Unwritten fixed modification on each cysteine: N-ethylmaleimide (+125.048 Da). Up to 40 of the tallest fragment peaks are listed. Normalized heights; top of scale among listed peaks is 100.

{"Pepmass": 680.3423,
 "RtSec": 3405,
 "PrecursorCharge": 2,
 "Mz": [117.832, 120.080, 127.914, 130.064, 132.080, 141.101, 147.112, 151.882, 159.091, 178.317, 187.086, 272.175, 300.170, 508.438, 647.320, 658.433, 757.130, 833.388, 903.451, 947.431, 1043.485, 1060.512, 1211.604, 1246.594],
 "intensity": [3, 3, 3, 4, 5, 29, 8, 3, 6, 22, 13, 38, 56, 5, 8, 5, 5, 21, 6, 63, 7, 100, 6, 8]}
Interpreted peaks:
147.112: y1 +K
647.320: y5
833.388: y7 +GE
947.431: y8 +N
1060.512: y9 +L
1246.594: y10 +W
300.170: b2 +LW
1043.485: y9-NH3
272.175: a2
159.091: imm W
Rank 1: LWLNGEEEEIK, 99%
Error: -1.3 ppm; Matched intensity: 74%; Observed mass: 1358.670 Da; Order taken from the database: G5-E6, E7-I10

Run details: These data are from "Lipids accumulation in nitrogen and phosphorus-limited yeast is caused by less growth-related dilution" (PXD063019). Species in the dataset: Yarrowia lipolytica and Rhodotorula toruloides. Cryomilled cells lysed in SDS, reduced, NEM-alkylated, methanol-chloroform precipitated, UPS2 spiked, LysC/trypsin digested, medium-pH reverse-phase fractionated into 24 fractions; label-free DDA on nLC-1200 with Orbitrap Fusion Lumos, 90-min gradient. Digestion protease: trypsin. Which fragmentation method? HCD.